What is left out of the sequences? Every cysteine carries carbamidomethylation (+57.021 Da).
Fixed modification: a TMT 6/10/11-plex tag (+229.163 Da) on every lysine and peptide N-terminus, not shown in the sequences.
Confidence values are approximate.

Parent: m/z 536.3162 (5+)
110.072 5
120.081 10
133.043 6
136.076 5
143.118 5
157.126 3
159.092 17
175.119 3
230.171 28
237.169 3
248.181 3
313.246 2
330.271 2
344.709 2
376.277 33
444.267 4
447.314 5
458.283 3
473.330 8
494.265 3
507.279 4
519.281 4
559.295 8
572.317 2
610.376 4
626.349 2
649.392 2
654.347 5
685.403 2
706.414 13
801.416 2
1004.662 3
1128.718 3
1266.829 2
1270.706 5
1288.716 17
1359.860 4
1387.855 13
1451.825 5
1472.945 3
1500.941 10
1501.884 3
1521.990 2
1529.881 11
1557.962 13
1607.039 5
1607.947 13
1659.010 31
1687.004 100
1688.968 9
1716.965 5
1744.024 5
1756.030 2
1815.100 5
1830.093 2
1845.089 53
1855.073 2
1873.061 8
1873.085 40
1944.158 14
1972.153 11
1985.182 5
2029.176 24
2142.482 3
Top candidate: VDDNKKLGEWVGLCK
ID confidence: very strong
PTMs: only the fixed ones | Precursor mass error: +0.1 ppm | Bond coverage: 10 of 14 | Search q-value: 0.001 | Protein's organism: Homo sapiens | Precursor neutral mass: 2676.545 Da | Residues whose order the peaks leave open: V1-D2, N4-K6, L13-C14
Assignments:
110.072 5 ?
120.081 10 ?
133.043 6 immonium C(cam)
136.076 5 ?
143.118 5 ?
157.126 3 ?
159.092 17 immonium W
175.119 3 ?
230.171 28 tag ion
237.169 3 ?
248.181 3 ?
313.246 2 ?
330.271 2 ?
344.709 2 ?
376.277 33 y1
444.267 4 b2
447.314 5 ?
458.283 3 ?
473.330 8 ?
494.265 3 ?
507.279 4 ?
519.281 4 y2-NH3
559.295 8 b3
572.317 2 ?
610.376 4 ?
626.349 2 ?
649.392 2 y3
654.347 5 ?
685.403 2 ?
706.414 13 y4
801.416 2 ?
1004.662 3 ?
1128.718 3 ?
1266.829 2 ?
1270.706 5 ?
1288.716 17 ?
1359.860 4 a6
1387.855 13 b6
1451.825 5 ?
1472.945 3 a7
1500.941 10 b7
1501.884 3 ?
1521.990 2 ?
1529.881 11 ?
1557.962 13 b8
1607.039 5 ?
1607.947 13 ?
1659.010 31 a9
1687.004 100 b9
1688.968 9 ?
1716.965 5 ?
1744.024 5 ?
1756.030 2 ?
1815.100 5 ?
1830.093 2 ?
1845.089 53 a10
1855.073 2 b10-H2O
1873.061 8 ?
1873.085 40 b10
1944.158 14 a11
1972.153 11 b11
1985.182 5 ?
2029.176 24 b12
2142.482 3 ?

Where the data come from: The biological material was derived from Homo sapiens. Sample details: strain: iPSC line with NKX2-1 GFP and SFTPC tdTomato reporters; material: iPSC-derived alveolar epithelial type 2 cells; genotype: doxycycline-inducible KRAS G12D in AAVS1; extract: whole proteome; tmt mix: doxycycline vs vehicle. Proteolytic enzyme: trypsin. MS/MS acquired on Q Exactive HF-X. The peak lists were processed by MaxQuant, which moves fragments of known charge to their 1+ m/z.